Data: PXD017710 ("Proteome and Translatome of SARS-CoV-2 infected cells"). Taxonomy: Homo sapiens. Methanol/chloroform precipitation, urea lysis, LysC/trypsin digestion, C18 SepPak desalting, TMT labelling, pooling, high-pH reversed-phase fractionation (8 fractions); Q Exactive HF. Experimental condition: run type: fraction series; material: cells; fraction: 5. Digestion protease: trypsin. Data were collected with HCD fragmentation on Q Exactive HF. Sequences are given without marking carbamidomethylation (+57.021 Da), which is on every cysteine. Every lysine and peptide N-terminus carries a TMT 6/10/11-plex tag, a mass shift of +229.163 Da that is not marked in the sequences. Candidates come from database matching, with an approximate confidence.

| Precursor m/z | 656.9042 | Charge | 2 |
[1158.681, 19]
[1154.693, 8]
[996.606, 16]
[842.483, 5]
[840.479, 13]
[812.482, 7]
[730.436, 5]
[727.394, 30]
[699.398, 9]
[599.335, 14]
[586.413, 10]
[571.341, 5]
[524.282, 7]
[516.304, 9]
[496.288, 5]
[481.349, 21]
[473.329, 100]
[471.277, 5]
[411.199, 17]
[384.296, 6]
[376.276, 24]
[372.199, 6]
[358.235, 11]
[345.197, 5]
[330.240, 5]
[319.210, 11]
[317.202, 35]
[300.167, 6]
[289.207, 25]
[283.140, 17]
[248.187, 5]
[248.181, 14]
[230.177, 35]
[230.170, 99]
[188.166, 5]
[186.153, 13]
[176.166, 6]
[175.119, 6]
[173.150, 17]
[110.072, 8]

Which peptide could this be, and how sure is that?
SPGQQLPK, secure, 99%

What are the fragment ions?
- 376.276: y1
- 473.329: y2
- 586.413: y3
- 996.606: y7
- 317.202: b1
- 471.277: b3
- 599.335: b4
- 727.394: b5
- 840.479: b6
- 289.207: a1
- 571.341: a4
- 699.398: a5
- 812.482: a6
- 283.140: PGQ internal
- 411.199: PGQQ internal
- 524.282: PGQQL internal
- 230.170: intact tag

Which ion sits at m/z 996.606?
m/z 996.606 is labelled y7, which refers to the last 7 residues (PGQQLPK), charge 1+.

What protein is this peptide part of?
SH3 and cysteine-rich domain-containing protein 2 (STAC2, Q6ZMT1), residues 277 to 284.

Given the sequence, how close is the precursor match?
Calculated m/z 656.9031 implies an error of +1.7 ppm.